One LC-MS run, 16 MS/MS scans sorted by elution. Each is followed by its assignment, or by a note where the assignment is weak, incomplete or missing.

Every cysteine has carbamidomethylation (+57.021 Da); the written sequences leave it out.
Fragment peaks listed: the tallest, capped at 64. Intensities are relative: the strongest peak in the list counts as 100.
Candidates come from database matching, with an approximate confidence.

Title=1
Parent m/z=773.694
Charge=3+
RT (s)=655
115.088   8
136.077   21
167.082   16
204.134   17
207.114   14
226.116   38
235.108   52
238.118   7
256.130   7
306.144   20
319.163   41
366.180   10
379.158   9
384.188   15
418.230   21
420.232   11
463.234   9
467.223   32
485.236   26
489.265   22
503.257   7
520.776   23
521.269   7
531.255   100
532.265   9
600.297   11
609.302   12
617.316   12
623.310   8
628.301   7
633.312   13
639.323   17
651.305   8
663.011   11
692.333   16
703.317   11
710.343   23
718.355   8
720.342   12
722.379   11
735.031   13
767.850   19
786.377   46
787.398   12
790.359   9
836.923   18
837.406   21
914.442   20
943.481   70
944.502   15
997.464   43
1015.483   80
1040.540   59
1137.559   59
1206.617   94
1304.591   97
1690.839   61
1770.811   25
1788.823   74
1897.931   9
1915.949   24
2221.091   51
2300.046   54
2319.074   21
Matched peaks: [(136.077, "immonium Y"), (204.134, "y2"), (207.114, "a2"), (226.116, "int(PQ)"), (235.108, "b2"), (238.118, "int(PGT-H2O)"), (256.130, "int(PGT)"), (306.144, "b3"), (319.163, "y3"), (384.188, "int(QPGT)"), (418.230, "y4"), (463.234, "y9-H2O++"), (485.236, "int(PGTGAT)"), (489.265, "y5"), (503.257, "a5"), (520.776, "y10++"), (531.255, "b5"), (600.297, "y6-NH3"), (617.316, "y6"), (623.310, "int(PPTQQA)"), (628.301, "b6"), (703.317, "y13++"), (718.355, "y15-H3PO4++"), (786.377, "b8"), (914.442, "b10"), (943.481, "y9"), (997.464, "b11-H2O"), (1015.483, "b11"), (1040.540, "y10"), (1206.617, "y12-H3PO4"), (1304.591, "y12"), (1690.839, "y18-H3PO4"), (1770.811, "y18-H2O"), (1788.823, "y18"), (1915.949, "y20-H3PO4"), (2319.074, "prec")]
Shortlist:
  YAAPQPGTGATPS[Phospho]PPTQQAVDGK (99%)
Explained intensity: 71%

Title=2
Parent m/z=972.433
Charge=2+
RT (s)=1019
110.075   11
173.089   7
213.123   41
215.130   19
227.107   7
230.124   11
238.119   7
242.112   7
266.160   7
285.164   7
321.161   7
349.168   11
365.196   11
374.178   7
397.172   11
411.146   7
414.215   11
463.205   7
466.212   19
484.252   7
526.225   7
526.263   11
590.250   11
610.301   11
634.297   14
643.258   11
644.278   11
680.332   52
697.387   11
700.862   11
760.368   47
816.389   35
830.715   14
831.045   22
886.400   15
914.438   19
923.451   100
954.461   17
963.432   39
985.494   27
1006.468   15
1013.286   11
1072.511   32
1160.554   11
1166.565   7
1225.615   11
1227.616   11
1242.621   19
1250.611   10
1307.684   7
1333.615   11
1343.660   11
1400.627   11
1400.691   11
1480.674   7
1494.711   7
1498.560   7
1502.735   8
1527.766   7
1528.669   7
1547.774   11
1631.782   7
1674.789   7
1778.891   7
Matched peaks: [(680.332, "y7"), (700.862, "y15++"), (816.389, "b17-H3PO4++"), (923.451, "prec-H3PO4++"), (963.432, "prec-H2O++"), (985.494, "y10"), (1072.511, "y11"), (1166.565, "b12-H3PO4"), (1242.621, "y13"), (1343.660, "y14"), (1400.691, "y15"), (1494.711, "b16-H3PO4"), (1547.774, "y16"), (1631.782, "b17-H3PO4")]
Shortlist:
  S[Phospho]QTFGTGISPAHPSSGHPV (95%)
Explained intensity: 38%

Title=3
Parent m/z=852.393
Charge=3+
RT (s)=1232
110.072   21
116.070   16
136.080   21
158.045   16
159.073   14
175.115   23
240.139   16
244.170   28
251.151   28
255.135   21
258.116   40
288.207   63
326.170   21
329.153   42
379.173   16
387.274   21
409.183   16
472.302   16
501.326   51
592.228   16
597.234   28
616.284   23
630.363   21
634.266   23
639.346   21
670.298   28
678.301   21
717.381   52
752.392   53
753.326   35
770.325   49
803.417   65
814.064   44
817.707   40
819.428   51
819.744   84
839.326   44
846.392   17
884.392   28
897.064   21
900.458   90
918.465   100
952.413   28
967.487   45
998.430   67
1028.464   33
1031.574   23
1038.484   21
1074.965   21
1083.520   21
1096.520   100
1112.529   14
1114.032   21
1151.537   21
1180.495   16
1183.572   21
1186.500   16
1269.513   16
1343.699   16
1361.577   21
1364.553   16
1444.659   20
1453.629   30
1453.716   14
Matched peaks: [(159.073, "a2"), (288.207, "y2"), (329.153, "b4"), (387.274, "y3"), (501.326, "y4"), (630.363, "y5"), (670.298, "b14-H2O++"), (678.301, "y12-NH3++"), (717.381, "y6"), (819.744, "prec-H3PO4+++"), (846.392, "prec-H2O+++"), (884.392, "y7"), (900.458, "y8-H3PO4"), (967.487, "b10"), (998.430, "y8"), (1096.520, "b11"), (1114.032, "y20++"), (1183.572, "b12"), (1444.659, "b15")]
Shortlist:
  DAAAAQKPDVESSSSINS[Phospho]SENVLR (75%)
  DAAAAQKPDVESSSSINSS[Phospho]ENVLR (10%)
Too few site-determining ions to place the modification firmly.

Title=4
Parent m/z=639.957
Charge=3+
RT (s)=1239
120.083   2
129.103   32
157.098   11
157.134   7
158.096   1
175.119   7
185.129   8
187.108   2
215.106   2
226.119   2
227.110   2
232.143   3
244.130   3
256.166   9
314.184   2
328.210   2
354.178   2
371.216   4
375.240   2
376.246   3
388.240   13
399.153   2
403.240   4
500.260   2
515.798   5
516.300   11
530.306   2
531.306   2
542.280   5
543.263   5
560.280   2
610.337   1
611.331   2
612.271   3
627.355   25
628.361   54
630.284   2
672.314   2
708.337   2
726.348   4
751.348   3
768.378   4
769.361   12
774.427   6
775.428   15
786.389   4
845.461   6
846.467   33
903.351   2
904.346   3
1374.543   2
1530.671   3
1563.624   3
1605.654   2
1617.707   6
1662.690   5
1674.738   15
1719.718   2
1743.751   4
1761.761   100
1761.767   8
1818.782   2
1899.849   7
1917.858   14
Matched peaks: [(120.083, "immonium F"), (129.103, "a2"), (157.098, "b2"), (175.119, "y1"), (232.143, "y2"), (314.184, "y6++"), (530.306, "y5"), (610.337, "y6-NH3"), (627.355, "y6"), (672.314, "b7-H2O"), (774.427, "y7"), (1743.751, "b17"), (1761.767, "y16"), (1818.782, "y17"), (1917.858, "prec")]
Shortlist:
  VGGQNHPGETS[Phospho]FPLQGGR (55%)
  VGGQNHPGET[Phospho]SFPLQGGR (35%)
Too few site-determining ions to place the modification firmly.

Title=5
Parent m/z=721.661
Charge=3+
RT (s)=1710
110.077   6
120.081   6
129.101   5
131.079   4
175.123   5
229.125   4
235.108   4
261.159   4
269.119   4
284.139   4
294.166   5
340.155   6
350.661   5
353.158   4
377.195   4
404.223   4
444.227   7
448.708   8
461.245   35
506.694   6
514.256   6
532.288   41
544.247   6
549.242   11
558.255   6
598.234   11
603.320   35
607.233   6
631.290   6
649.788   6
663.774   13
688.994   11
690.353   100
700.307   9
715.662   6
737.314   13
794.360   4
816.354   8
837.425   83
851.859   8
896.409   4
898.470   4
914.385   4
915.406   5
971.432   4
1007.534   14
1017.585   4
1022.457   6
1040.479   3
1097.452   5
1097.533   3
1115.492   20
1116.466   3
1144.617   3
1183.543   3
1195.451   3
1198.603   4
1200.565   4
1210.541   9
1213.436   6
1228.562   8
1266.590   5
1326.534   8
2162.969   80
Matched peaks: [(120.081, "immonium F"), (229.125, "y2-NH3"), (235.108, "int(FS)"), (261.159, "int(LF)"), (294.166, "b2"), (350.661, "b6-H3PO4++"), (404.223, "y4"), (444.227, "y5-NH3"), (461.245, "y5"), (506.694, "b8++"), (532.288, "y6"), (558.255, "b11-H3PO4++"), (598.234, "b11-H2O++"), (603.320, "y7"), (607.233, "b11++"), (631.290, "b5"), (663.774, "b12++"), (688.994, "prec-H3PO4+++"), (690.353, "y8"), (700.307, "b6-H3PO4"), (715.662, "prec-H2O+++"), (737.314, "b13++"), (816.354, "b15++"), (837.425, "y9"), (851.859, "b16++"), (971.432, "b9-H3PO4"), (1007.534, "y11"), (1115.492, "b11-H3PO4"), (1195.451, "b11-H2O"), (1228.562, "b12-H3PO4"), (1266.590, "y14"), (1326.534, "b12")]
Shortlist:
  HRYSSS[Phospho]VDGSGLFSAAGSAAR (85%)
  HRYSS[Phospho]SVDGSGLFSAAGSAAR (5%)
  HRYS[Phospho]SSVDGSGLFSAAGSAAR (5%)
Too few site-determining ions to place the modification firmly.
Explained intensity: 68%

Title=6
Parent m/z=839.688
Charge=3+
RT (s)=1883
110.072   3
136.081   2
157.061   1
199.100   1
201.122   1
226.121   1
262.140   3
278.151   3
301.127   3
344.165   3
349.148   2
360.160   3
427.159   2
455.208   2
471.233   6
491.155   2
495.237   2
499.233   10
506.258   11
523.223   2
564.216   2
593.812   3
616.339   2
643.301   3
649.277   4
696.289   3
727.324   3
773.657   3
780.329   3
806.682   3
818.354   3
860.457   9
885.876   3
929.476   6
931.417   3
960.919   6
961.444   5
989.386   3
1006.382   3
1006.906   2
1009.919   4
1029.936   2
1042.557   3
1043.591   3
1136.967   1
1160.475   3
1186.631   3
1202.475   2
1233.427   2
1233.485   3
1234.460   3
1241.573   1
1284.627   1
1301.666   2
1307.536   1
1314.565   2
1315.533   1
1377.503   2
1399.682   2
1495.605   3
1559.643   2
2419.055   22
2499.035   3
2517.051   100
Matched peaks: [(110.072, "immonium H"), (262.140, "y2"), (344.165, "b3-H2O"), (471.233, "a4"), (495.237, "int(PYHP)"), (499.233, "b4"), (506.258, "y4"), (593.812, "y11-H3PO4++"), (727.324, "b6"), (773.657, "y19+++"), (818.354, "prec-CH4SO+++"), (860.457, "y7"), (929.476, "y8-H3PO4"), (960.919, "y17-H3PO4++"), (989.386, "b8"), (1006.382, "b17++"), (1009.919, "y17++"), (1042.557, "y9-H3PO4"), (1136.967, "b20-H3PO4++"), (1186.631, "y11-H3PO4"), (1301.666, "y12-H3PO4"), (1377.503, "b12"), (1559.643, "b14-H3PO4"), (2517.051, "prec")]
Shortlist:
  TPYHPMM[Oxidation]DEDGSLS[Phospho]PTRPFDK (90%)
  TPYHPM[Oxidation]MDEDGSLS[Phospho]PTRPFDK (5%)
Too few site-determining ions to place the modification firmly.
Explained intensity: 64%

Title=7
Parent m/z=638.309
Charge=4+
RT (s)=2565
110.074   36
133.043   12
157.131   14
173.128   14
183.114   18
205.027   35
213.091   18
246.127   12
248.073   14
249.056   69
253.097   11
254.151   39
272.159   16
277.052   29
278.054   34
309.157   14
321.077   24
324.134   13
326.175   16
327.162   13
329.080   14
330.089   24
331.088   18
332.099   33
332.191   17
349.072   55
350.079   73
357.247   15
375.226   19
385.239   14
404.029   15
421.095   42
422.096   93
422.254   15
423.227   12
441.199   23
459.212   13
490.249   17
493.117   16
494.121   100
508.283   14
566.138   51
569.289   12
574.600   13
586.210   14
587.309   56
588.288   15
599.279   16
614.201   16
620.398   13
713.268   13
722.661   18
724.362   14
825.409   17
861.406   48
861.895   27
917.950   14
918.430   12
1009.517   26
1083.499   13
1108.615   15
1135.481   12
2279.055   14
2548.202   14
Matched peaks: [(110.074, "immonium H"), (133.043, "immonium C(cam)"), (173.128, "a2"), (183.114, "b2-H2O"), (254.151, "b3-H2O"), (272.159, "b3"), (357.247, "a4"), (375.226, "y3"), (385.239, "b4"), (441.199, "int(PDLD)"), (490.249, "y4"), (569.289, "y5-H2O"), (574.600, "y15+++"), (587.309, "y5"), (722.661, "y19+++"), (724.362, "y6"), (825.409, "y7"), (861.406, "y15++"), (917.950, "y16++"), (1009.517, "y9"), (1083.499, "y19++"), (1108.615, "y10"), (2279.055, "y20")]
Shortlist:
  LSALGNCISCNDHVALTHPDLDK (99%)
Explained intensity: 31%

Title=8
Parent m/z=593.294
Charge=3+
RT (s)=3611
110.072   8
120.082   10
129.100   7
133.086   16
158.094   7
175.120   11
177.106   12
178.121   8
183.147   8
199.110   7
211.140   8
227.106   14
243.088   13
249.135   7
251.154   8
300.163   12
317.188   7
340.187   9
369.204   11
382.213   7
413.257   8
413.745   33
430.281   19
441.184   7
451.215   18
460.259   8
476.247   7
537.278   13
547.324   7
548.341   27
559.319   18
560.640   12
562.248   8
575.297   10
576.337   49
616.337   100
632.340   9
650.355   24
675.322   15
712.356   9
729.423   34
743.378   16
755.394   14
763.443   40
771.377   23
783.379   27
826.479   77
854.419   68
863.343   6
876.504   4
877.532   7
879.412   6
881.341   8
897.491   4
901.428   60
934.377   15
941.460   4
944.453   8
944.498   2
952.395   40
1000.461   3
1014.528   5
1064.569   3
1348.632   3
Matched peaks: [(158.094, "y1-NH3"), (175.120, "y1"), (300.163, "y3-NH3"), (317.188, "y3"), (413.257, "y4-NH3"), (413.745, "y8++"), (430.281, "y4"), (441.184, "b7++"), (476.247, "b9-H3PO4++"), (559.319, "y5"), (560.640, "prec-H3PO4+++"), (616.337, "y6"), (729.423, "y7"), (783.379, "b7-H3PO4"), (826.479, "y8"), (854.419, "b8-H3PO4"), (863.343, "b7-H2O"), (881.341, "b7"), (934.377, "b8-H2O"), (952.395, "b8"), (1064.569, "b10-H3PO4")]
Shortlist:
  T[Phospho]PPRDYAAPLGELAAR (99%)
Explained intensity: 49%

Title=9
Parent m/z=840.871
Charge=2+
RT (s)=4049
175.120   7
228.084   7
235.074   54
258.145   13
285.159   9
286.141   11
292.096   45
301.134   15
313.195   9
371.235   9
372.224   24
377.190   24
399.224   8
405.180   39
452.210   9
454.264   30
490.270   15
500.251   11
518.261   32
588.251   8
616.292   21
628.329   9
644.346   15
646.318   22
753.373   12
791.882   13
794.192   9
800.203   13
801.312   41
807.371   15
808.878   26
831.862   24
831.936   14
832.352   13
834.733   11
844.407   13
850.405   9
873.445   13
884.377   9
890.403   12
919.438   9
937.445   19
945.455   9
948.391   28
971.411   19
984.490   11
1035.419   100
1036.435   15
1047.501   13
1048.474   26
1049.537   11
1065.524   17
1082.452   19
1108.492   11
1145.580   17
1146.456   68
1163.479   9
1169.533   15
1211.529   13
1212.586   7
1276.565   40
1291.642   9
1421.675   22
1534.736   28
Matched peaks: [(235.074, "b2"), (258.145, "y2-NH3"), (292.096, "b3"), (372.224, "y3"), (405.180, "b4"), (454.264, "b5-CH4SO"), (490.270, "a5"), (500.251, "b5-H2O"), (518.261, "b5"), (646.318, "b6"), (791.882, "prec-H3PO4++"), (801.312, "y6"), (831.862, "prec-H2O++"), (832.352, "prec-NH3++"), (850.405, "y7-H3PO4"), (937.445, "y8-H3PO4"), (948.391, "y7"), (1035.419, "y8"), (1146.456, "y9-NH3"), (1163.479, "y9"), (1211.529, "b11-H3PO4"), (1276.565, "y10")]
Shortlist:
  M[Oxidation]SGLLQSFTM[Oxidation]T[Phospho]PQK (95%)
Explained intensity: 54%

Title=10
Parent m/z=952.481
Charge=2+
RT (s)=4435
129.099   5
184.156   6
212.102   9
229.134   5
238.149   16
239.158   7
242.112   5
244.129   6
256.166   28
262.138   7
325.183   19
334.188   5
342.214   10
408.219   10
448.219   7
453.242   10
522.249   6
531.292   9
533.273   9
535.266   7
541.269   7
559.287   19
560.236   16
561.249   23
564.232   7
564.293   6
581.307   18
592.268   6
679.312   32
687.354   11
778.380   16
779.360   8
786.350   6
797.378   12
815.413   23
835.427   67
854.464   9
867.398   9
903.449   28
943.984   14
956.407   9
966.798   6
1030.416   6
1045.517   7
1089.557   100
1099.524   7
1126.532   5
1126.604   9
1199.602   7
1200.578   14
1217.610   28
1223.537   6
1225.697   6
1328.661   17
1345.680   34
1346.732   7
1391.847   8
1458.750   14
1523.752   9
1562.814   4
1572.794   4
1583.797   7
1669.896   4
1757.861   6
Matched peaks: [(212.102, "int(PN)"), (244.129, "y2-H2O"), (262.138, "y2"), (448.219, "y3"), (453.242, "int(PNIQ)"), (531.292, "a5"), (541.269, "b5-H2O"), (559.287, "b5"), (581.307, "int(PNIQQ)"), (592.268, "y5"), (679.312, "y6"), (687.354, "b6"), (778.380, "y7"), (815.413, "b7"), (835.427, "y15++"), (943.984, "prec-NH3++"), (1089.557, "y10"), (1126.604, "b10"), (1199.602, "y11-H2O"), (1200.578, "y11-NH3"), (1217.610, "y11"), (1328.661, "y12-NH3"), (1345.680, "y12"), (1458.750, "y13"), (1572.794, "y14"), (1757.861, "b16")]
Shortlist:
  FSPNIQQPTIVSGSWDK (99%)
Explained intensity: 58%

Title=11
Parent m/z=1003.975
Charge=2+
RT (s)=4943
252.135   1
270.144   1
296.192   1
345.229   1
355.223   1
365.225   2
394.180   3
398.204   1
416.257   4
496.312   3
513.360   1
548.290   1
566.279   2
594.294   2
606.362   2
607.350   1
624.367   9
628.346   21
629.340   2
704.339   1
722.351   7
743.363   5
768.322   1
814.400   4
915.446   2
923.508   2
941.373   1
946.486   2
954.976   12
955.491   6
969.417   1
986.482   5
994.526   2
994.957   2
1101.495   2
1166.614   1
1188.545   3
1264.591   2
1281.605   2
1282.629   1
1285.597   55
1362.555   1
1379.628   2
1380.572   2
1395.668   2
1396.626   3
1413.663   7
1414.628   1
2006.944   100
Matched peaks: [(296.192, "b3-H3PO4"), (345.229, "y3"), (394.180, "b3"), (416.257, "y4"), (496.312, "b5-H3PO4"), (594.294, "b5"), (624.367, "b6-H3PO4"), (628.346, "y6"), (704.339, "b6-H2O"), (722.351, "b6"), (743.363, "y7"), (814.400, "y8"), (915.446, "y9"), (954.976, "prec-H3PO4++"), (986.482, "y10"), (994.526, "b10-H3PO4"), (994.957, "prec-H2O++"), (1101.495, "y11"), (1166.614, "b12-H3PO4"), (1188.545, "y12"), (1264.591, "b12"), (1285.597, "y13"), (1379.628, "b13"), (1395.668, "y14-H2O"), (1396.626, "y14-NH3"), (1413.663, "y14"), (2006.944, "prec")]
Shortlist:
  ILS[Phospho]SIQPSDATADPDAGLR (85%)
  ILSS[Phospho]IQPSDATADPDAGLR (10%)
Too few site-determining ions to place the modification firmly.
Explained intensity: 88%

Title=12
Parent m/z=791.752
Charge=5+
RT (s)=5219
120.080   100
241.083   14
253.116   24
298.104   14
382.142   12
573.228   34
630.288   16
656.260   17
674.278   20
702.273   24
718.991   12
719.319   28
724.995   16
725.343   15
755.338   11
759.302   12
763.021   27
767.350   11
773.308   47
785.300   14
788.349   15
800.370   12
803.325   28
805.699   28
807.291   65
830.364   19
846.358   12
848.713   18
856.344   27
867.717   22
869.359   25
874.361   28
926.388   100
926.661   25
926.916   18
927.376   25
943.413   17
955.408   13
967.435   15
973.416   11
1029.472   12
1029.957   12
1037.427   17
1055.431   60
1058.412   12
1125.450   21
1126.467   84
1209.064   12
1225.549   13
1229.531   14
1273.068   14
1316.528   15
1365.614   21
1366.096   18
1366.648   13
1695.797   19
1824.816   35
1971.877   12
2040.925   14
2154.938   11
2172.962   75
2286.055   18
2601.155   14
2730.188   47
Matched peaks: [(120.080, "immonium F"), (253.116, "y2"), (724.995, "b17+++"), (788.349, "prec-NH3^5"), (805.699, "b19+++"), (807.291, "b6"), (848.713, "b20+++"), (867.717, "b21+++"), (869.359, "y7"), (926.388, "y8"), (967.435, "b24+++"), (1029.472, "b26+++"), (1029.957, "b16++"), (1037.427, "y9-H2O"), (1055.431, "y9"), (1126.467, "y10"), (1225.549, "y11"), (1365.614, "b22++"), (1695.797, "b13"), (1824.816, "b14"), (1971.877, "b15"), (2040.925, "b16-H2O"), (2154.938, "b17-H2O"), (2172.962, "b17"), (2286.055, "b18"), (2601.155, "b21"), (2730.188, "b22")]
Shortlist:
  DFYHEDHRPTHFLEFSNIEEGEVAEGDREDTFS (90%)
Explained intensity: 57%

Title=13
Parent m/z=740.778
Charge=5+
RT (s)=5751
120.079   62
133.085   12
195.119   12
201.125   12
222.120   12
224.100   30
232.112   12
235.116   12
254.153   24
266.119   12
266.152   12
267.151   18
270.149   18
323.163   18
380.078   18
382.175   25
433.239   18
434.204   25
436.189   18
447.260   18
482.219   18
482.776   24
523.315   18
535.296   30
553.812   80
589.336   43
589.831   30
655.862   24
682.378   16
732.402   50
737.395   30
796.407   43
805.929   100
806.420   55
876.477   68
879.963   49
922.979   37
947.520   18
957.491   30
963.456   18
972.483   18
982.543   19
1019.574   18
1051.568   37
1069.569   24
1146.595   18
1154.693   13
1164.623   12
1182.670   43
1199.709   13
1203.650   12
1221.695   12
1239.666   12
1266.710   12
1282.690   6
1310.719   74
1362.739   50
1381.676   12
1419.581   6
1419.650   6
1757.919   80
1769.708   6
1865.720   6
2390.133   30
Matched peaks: [(120.079, "immonium F"), (201.125, "int(SL)"), (266.152, "y7+++"), (270.149, "b3"), (434.204, "int(FTNA)"), (447.260, "y8++"), (482.776, "y9++"), (535.296, "b11++"), (553.812, "y11++"), (589.336, "y12++"), (655.862, "b13++"), (732.402, "y15++"), (796.407, "b16-H3PO4++"), (805.929, "y16++"), (876.477, "y8-NH3"), (922.979, "b19-H3PO4++"), (947.520, "y9-NH3"), (957.491, "y19++"), (963.456, "b19-NH3++"), (982.543, "b10"), (1051.568, "b11-H2O"), (1069.569, "b11"), (1146.595, "y23-H3PO4++"), (1182.670, "b12"), (1310.719, "b13"), (1362.739, "y14"), (1757.919, "y17"), (2390.133, "y23")]
Shortlist:
  APTPRPPPPASLQPDS[Phospho]PGVFFTNAAAAAPLGSAHRR (90%)
Explained intensity: 63%

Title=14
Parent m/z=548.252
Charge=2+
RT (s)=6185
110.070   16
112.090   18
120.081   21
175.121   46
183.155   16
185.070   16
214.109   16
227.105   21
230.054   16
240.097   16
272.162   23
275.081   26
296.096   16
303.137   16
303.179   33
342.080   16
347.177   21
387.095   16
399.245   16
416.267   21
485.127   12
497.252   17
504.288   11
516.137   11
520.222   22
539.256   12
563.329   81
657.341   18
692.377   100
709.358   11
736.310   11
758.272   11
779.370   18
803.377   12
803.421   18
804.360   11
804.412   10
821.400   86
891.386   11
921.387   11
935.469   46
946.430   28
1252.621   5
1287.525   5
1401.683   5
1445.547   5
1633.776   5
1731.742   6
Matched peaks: [(120.081, "immonium F"), (175.121, "y1"), (275.081, "b2"), (303.179, "y2"), (387.095, "b3-NH3"), (399.245, "y3-NH3"), (416.267, "y3"), (516.137, "b4-NH3"), (539.256, "prec-H2O++"), (563.329, "y4"), (692.377, "y5"), (803.421, "y6-H2O"), (821.400, "y6"), (921.387, "b7"), (935.469, "y7")]
Shortlist:
  CNEEFLQR (90%)
Explained intensity: 54%

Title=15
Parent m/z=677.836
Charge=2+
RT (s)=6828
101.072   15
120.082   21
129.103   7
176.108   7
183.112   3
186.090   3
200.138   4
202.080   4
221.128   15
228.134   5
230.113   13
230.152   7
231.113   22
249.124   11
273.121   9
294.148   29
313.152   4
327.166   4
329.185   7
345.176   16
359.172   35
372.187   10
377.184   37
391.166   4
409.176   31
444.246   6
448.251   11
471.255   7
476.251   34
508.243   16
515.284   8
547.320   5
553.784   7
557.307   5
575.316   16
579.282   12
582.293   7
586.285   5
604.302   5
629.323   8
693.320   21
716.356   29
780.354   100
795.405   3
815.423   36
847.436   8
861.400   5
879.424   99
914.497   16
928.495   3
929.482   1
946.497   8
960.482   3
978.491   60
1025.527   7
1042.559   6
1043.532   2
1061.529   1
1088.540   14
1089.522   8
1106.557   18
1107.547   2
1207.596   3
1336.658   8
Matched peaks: [(120.082, "immonium F"), (129.103, "y1-H2O"), (183.112, "b2-NH3"), (200.138, "b2"), (230.152, "y2-CH4SO"), (273.121, "int(SNA)"), (294.148, "y2"), (345.176, "y3-CH4SO"), (372.187, "int(SNAV)"), (391.166, "y3-H2O"), (409.176, "y3"), (444.246, "y4-CH4SO"), (476.251, "b4"), (508.243, "y4"), (815.423, "y8-CH4SO"), (847.436, "b8"), (879.424, "y8"), (928.495, "b9-H2O"), (946.497, "b9"), (1061.529, "b10")]
Shortlist:
  KAFESNAVVDM[Oxidation]K (65%)
  KAFESNAVDVM[Oxidation]K (10%)
Two adjacent residues could be the other way round.

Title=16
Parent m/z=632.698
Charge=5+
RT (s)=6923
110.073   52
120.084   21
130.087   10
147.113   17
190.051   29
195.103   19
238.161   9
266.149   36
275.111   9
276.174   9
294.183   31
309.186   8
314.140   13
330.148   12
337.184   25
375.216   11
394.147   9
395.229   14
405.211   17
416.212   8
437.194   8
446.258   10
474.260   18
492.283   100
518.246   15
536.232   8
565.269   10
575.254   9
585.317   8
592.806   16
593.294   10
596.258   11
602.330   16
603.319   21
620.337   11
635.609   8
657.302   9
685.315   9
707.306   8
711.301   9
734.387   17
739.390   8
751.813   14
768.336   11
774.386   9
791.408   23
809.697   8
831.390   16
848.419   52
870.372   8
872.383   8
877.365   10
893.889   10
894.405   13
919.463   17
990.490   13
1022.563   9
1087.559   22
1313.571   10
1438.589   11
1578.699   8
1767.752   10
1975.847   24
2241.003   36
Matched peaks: [(110.073, "immonium H"), (130.087, "y1-NH3"), (147.113, "y1"), (190.051, "b1"), (266.149, "int(PPA)"), (294.183, "y2"), (337.184, "int(APPA)"), (394.147, "b3"), (395.229, "y3"), (416.212, "y8-NH3++"), (492.283, "y4"), (592.806, "y12++"), (602.330, "y5-H2O"), (603.319, "y5-NH3"), (620.337, "y5"), (635.609, "b17+++"), (734.387, "y6"), (751.813, "b13++"), (774.386, "y7-NH3"), (791.408, "y7"), (831.390, "y8-NH3"), (848.419, "y8"), (919.463, "y9"), (990.490, "y10"), (1087.559, "y11"), (1767.752, "b16"), (1975.847, "b18"), (2241.003, "b21")]
Shortlist:
  [Acetyl]-M[Oxidation]FGFGHHGHHGQNPPAHAPPAAGGNQPTFK (99%)
Explained intensity: 63%

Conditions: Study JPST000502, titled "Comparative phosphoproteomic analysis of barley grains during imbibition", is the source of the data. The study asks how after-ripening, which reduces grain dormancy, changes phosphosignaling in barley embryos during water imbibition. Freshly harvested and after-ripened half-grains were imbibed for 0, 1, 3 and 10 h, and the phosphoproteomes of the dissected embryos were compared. The sample: organism: Hordeum vulgare; strain: Golden Promise; material: embryo; extract: phosphopeptide enrichment (HAMMOC, titania). The proteins had been digested by trypsin. For these measurements the instrument was TripleTOF 5600.